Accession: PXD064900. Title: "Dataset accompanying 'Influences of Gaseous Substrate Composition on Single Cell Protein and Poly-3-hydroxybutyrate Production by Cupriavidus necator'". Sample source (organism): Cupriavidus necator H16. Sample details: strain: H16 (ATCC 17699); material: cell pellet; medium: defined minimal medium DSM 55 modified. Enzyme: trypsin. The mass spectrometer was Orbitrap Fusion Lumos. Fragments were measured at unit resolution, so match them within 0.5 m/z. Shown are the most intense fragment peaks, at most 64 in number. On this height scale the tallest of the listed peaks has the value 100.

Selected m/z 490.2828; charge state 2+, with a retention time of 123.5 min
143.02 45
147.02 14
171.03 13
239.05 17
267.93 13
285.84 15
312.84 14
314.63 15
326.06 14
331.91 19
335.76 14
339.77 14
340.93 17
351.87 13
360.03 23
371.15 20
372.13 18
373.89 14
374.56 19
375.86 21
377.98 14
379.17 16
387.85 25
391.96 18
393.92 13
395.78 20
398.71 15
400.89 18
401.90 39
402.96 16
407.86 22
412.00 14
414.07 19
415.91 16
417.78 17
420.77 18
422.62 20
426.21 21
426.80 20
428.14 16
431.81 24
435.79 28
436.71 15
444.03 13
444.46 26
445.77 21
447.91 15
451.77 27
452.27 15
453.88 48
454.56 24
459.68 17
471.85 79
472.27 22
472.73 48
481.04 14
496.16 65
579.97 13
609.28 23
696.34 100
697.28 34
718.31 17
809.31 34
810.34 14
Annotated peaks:
496.16	y4+
609.28	y5+
696.34	y6+
809.31	y7+
171.03	b2+
371.15	b4+
718.31	b7+
143.02	a2+
697.28	y6+ 13C
810.34	y7+ 13C
Possible identities:
  GLLSLFSSR: high, 95%
Modifications: none; Chemical formula: C44H74N12O13; Monoisotopic mass: 978.5498 Da; Bond coverage: 5 of 8; Neutral mass: 978.551 Da